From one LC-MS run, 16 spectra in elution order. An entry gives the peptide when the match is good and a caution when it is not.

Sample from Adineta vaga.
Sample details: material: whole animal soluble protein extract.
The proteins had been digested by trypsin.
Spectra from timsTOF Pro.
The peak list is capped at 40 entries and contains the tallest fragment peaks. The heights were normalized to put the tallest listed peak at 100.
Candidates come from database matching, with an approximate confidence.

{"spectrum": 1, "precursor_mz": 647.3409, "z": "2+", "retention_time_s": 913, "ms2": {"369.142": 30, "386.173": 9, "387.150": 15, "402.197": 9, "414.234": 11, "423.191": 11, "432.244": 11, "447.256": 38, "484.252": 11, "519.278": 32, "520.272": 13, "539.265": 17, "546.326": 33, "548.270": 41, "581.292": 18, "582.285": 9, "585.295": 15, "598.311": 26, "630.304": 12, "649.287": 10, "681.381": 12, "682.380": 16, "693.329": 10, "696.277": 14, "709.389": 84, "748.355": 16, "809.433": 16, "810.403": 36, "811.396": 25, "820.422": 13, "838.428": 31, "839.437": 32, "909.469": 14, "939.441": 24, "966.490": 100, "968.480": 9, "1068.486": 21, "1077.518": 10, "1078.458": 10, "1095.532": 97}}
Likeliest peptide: VVEGAEYVK(cam)DK
Confidence: 65%
Alternatives: VVEGAEYVKDK(cam) - 5%
The site of the modification is ambiguous.
Observed mass: 1292.667 Da
Fragment ions (top candidate): 387.150 -> internal EGAE | 447.256 -> y3 | 539.265 -> y9-H2O²⁺ | 546.326 -> y4 | 548.270 -> y9²⁺ | 709.389 -> y5 | 748.355 -> b7 | 820.422 -> y6-H2O | 838.428 -> y6 | 839.437 -> y6+i | 909.469 -> y7 | 966.490 -> y8 | 1077.518 -> y9-H2O | 1095.532 -> y9

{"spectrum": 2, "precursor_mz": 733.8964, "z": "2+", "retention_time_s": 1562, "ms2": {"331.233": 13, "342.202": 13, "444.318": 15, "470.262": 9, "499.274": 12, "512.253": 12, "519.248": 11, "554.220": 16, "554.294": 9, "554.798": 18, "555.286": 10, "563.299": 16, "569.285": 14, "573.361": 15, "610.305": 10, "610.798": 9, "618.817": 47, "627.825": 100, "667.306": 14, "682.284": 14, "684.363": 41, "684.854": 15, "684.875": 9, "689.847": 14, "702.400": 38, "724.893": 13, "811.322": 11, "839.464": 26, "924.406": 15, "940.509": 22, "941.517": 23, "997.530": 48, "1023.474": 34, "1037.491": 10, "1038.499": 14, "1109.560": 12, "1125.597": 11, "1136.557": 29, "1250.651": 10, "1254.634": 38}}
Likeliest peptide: unidentified
Observed mass: 1465.778 Da

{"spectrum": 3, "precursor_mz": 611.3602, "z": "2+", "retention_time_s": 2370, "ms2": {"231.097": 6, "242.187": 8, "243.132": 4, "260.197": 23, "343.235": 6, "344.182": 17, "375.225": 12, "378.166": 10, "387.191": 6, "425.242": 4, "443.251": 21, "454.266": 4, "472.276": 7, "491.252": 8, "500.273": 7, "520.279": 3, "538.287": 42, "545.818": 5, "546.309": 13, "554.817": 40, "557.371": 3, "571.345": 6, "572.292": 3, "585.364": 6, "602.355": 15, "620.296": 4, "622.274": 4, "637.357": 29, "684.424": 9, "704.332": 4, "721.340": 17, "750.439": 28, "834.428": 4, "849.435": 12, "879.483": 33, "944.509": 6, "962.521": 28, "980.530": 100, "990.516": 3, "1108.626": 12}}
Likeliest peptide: IKTELVYN(deam)LK
Confidence: 99%
Molecular formula: C57H96N12O17 | Precursor mass error: +3.4 ppm | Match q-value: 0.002 | Observed mass: 1220.706 Da
Fragment ions: 231.097 -> internal TE | 242.187 -> b2 | 243.132 -> internal EL | 260.197 -> y2 | 343.235 -> b3 | 344.182 -> internal TEL | 375.225 -> y3 | 378.166 -> internal VYN(deam) | 443.251 -> internal TELV | 454.266 -> b4-H2O | 472.276 -> b4 | 491.252 -> internal LVYN(deam) | 520.279 -> y4-H2O | 538.287 -> y4 | 545.818 -> y9-H2O²⁺ | 546.309 -> y9-NH3²⁺ | 554.817 -> y9²⁺ | 585.364 -> b5 | 602.355 -> p-H2O²⁺ | 637.357 -> y5 | 684.424 -> b6 | 750.439 -> y6 | 879.483 -> y7 | 944.509 -> b8-H2O | 962.521 -> b8 | 980.530 -> y8 | 1108.626 -> y9

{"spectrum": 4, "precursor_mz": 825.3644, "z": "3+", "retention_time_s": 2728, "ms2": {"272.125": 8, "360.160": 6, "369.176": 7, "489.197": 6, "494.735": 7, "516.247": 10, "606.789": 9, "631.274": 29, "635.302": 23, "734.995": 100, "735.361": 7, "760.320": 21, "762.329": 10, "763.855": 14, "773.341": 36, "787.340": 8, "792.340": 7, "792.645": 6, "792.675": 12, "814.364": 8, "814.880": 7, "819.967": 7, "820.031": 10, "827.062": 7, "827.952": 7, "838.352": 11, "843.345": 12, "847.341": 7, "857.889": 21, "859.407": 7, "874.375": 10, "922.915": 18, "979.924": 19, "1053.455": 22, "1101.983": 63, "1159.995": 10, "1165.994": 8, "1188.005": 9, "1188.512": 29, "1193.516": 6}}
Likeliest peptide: unassigned
Observed mass: 2473.071 Da

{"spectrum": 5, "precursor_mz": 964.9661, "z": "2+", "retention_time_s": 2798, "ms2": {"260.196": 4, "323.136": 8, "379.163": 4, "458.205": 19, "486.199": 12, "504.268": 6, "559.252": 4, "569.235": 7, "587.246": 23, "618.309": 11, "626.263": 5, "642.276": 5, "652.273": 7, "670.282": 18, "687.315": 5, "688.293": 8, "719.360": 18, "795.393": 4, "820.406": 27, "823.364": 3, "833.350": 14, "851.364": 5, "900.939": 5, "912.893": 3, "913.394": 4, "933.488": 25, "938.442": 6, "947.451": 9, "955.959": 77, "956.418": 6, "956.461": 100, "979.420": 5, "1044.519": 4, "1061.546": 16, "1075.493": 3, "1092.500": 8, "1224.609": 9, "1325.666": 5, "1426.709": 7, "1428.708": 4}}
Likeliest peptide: none found
Observed mass: 1927.918 Da

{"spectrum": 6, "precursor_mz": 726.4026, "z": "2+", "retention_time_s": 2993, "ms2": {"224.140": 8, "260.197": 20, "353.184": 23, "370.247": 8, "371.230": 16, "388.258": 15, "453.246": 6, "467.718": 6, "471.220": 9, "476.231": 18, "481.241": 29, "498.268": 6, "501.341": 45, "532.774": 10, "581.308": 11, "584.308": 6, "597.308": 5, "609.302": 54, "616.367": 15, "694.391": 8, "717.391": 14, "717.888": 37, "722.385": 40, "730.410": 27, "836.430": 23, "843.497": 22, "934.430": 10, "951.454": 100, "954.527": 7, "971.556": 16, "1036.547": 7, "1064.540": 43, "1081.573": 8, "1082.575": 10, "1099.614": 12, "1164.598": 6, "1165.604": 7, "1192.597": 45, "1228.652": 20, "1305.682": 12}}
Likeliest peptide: QLE(-h2o)QQLNDLQIK
Confidence: 25%
Alternatives: QLE(-h2o)QQLNDIQIK - 25%
The I/L forms fit the peaks equally well.
Observed mass: 1450.791 Da
Fragment ions (top candidate): 224.140 -> b2-H2O | 260.197 -> y2 | 353.184 -> b3 | 370.247 -> y3-H2O | 371.230 -> y3-NH3 | 388.258 -> y3 | 453.246 -> a4 | 471.220 -> internal QLND | 481.241 -> b4 | 501.341 -> y4 | 581.308 -> a5 | 597.308 -> y10-NH3²⁺ | 609.302 -> b5 | 616.367 -> y5 | 694.391 -> a6 | 717.391 -> p-H2O²⁺ | 717.888 -> p-NH3²⁺ | 722.385 -> b6 | 730.410 -> y6 | 836.430 -> b7 | 843.497 -> y7 | 934.430 -> b8-NH3 | 951.454 -> b8 | 954.527 -> y8-NH3 | 971.556 -> y8 | 1036.547 -> a9 | 1064.540 -> b9 | 1099.614 -> y9 | 1164.598 -> a10 | 1165.604 -> a10+i | 1192.597 -> b10 | 1305.682 -> b11

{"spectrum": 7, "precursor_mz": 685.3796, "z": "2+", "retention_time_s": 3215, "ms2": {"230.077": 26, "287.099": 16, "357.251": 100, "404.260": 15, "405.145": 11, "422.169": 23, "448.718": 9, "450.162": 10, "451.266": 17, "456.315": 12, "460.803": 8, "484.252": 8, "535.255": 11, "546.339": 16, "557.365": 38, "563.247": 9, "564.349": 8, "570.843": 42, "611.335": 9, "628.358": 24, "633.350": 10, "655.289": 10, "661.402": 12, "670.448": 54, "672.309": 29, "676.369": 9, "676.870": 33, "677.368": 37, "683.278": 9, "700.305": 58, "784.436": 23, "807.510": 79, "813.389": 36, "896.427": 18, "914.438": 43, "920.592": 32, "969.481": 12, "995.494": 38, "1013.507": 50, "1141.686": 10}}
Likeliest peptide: unassigned
Observed mass: 1368.745 Da

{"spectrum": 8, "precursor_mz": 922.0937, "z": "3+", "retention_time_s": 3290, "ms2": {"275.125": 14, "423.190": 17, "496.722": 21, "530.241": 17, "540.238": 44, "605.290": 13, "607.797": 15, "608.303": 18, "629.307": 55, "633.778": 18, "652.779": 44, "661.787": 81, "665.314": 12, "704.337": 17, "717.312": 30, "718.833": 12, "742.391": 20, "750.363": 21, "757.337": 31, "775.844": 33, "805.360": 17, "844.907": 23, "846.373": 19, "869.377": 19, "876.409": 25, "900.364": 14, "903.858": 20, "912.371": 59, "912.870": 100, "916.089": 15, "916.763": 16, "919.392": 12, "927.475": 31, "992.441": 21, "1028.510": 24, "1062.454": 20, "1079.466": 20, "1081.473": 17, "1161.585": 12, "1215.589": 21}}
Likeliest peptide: unassigned
Observed mass: 2763.259 Da

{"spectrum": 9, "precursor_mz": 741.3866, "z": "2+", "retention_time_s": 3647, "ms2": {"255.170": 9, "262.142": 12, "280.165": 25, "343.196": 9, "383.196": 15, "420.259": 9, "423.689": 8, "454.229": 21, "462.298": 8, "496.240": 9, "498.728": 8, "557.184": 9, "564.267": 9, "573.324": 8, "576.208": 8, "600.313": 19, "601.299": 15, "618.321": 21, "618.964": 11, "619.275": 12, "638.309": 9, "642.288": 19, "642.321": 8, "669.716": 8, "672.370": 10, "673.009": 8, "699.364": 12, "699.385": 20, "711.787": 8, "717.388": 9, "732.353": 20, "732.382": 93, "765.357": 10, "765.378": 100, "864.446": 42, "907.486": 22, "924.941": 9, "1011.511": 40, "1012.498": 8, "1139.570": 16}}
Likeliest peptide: QTLQFVPTASFDK
Confidence: 75%
Observed mass: 1480.759 Da
Fragment ions: 262.142 -> y2 | 343.196 -> b3 | 383.196 -> y7²⁺ | 454.229 -> b4-NH3 | 496.240 -> y4 | 600.313 -> b5-H2O | 601.299 -> b5-NH3 | 618.321 -> b5 | 619.275 -> internal PTASFD | 699.385 -> b6-H2O | 717.388 -> b6 | 732.382 -> p-H2O²⁺ | 765.378 -> y7 | 864.446 -> y8 | 1011.511 -> y9 | 1139.570 -> y10

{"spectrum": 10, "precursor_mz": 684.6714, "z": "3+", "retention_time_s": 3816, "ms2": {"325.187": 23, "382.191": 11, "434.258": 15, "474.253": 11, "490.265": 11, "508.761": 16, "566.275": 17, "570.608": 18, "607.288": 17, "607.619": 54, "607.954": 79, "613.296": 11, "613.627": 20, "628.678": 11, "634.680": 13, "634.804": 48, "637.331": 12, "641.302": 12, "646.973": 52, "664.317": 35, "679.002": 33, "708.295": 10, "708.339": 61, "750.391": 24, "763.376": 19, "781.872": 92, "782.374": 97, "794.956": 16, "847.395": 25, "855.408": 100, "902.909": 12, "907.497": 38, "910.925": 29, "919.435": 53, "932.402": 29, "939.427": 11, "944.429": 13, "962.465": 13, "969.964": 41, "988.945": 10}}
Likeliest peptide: unassigned
Observed mass: 2050.992 Da

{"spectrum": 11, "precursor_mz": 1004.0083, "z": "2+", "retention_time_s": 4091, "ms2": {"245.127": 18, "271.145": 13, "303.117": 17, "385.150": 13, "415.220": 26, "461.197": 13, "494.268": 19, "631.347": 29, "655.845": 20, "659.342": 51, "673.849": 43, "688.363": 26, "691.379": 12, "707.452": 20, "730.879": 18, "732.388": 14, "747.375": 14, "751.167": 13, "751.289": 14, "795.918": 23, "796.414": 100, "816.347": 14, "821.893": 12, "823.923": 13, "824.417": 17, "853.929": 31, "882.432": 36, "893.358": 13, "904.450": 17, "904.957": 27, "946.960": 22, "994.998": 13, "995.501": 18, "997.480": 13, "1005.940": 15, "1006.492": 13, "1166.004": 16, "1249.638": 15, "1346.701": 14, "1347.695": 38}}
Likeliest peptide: VVADPFQYADIVTTTTHK picked at isotope +1
Confidence: 50%
Alternatives: VVADPFQ(deam)YADIVTTTTHK - 10%
Either deamidation, or the instrument picked a heavier isotope.
Observed mass: 2006.002 Da (M+1 peak)
Fragment ions (top candidate): 688.363 -> y6 | 904.450 -> y16²⁺ | 904.957 -> y16²⁺+i | 994.998 -> p-NH3²⁺ | 995.501 -> p-NH3²⁺+i | 1249.638 -> y11

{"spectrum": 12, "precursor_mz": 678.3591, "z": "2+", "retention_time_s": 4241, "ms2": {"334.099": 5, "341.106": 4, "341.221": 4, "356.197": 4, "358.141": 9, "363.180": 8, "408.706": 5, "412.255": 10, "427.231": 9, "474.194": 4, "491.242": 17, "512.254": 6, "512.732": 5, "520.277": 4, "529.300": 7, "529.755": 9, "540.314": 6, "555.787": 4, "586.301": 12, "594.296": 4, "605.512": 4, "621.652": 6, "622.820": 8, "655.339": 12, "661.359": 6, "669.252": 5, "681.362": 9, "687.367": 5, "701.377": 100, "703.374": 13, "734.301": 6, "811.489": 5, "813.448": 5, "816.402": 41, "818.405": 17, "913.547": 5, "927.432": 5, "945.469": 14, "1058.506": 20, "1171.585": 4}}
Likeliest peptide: IAINQDPLGAMGR
Confidence: 99%
Molecular formula: C57H98N18O18S | Precursor mass error: +0.7 ppm | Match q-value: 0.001 | Observed mass: 1354.704 Da
Fragment ions: 363.180 -> y3 | 408.706 -> y8²⁺ | 412.255 -> b4 | 427.231 -> internal AINQ | 491.242 -> y5 | 529.755 -> y10²⁺ | 540.314 -> b5 | 586.301 -> y11²⁺ | 655.339 -> b6 | 701.377 -> y7 | 816.402 -> y8 | 927.432 -> y9-NH3 | 1058.506 -> y10 | 1171.585 -> y11

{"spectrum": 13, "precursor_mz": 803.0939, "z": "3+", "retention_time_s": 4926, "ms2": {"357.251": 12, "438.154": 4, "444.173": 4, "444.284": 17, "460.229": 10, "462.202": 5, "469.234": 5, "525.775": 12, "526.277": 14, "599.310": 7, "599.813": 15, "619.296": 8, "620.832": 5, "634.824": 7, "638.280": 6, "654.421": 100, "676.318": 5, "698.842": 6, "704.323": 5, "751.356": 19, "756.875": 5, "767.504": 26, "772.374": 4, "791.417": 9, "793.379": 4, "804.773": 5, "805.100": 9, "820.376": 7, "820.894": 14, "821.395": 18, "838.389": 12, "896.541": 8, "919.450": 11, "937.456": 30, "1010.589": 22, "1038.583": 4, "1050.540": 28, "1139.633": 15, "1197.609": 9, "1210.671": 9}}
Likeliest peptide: not identified
Observed mass: 2406.260 Da

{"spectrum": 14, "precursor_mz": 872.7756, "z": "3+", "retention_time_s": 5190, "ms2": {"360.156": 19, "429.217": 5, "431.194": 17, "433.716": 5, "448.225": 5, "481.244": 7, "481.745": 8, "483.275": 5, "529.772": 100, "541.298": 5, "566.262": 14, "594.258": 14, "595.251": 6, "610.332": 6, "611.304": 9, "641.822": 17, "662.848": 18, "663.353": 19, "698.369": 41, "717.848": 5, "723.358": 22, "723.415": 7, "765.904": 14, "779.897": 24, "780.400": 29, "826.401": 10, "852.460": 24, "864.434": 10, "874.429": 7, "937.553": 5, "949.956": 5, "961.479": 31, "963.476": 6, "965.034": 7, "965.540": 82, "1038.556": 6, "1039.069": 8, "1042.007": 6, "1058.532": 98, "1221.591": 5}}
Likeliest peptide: unassigned
Observed mass: 2615.305 Da

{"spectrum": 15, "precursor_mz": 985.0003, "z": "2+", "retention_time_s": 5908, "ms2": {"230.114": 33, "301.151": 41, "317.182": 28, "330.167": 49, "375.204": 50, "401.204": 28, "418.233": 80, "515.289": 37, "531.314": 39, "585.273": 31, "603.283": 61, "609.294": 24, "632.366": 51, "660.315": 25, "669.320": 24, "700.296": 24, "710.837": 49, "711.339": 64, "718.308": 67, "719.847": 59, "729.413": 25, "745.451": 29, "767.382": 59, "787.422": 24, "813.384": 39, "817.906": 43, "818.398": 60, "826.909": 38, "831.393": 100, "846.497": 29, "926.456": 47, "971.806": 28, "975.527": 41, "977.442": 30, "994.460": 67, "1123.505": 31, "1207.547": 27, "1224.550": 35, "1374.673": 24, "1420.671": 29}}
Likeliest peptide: LDTLC(cam)DLYETLTITQAV
Confidence: 99%
Molecular formula: C86H141N19O31S | Precursor mass error: +5.0 ppm | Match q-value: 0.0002 | Observed mass: 1967.986 Da
Fragment ions: 230.114 -> internal TQ | 301.151 -> internal TQA | 317.182 -> y3 | 330.167 -> b3 | 401.204 -> y4-NH3 | 418.233 -> y4 | 531.314 -> y5 | 585.273 -> b5-H2O | 603.283 -> b5 | 632.366 -> y6 | 700.296 -> b6-H2O | 718.308 -> b6 | 745.451 -> y7 | 813.384 -> b7-H2O | 831.393 -> b7 | 846.497 -> y8 | 975.527 -> y9 | 994.460 -> b8 | 1123.505 -> b9 | 1224.550 -> b10 | 1420.671 -> b12-H2O

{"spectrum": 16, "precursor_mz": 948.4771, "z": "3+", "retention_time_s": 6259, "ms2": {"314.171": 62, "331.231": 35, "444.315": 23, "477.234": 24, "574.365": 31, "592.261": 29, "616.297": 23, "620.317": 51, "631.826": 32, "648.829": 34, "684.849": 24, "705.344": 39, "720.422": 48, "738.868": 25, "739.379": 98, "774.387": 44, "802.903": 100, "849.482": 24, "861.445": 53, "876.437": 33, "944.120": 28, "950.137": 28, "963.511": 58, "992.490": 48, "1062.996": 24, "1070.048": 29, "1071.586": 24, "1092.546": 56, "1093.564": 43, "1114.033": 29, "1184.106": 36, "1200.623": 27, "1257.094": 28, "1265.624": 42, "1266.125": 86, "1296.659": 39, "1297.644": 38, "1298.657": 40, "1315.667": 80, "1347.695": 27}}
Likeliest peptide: no reliable match
Observed mass: 2842.409 Da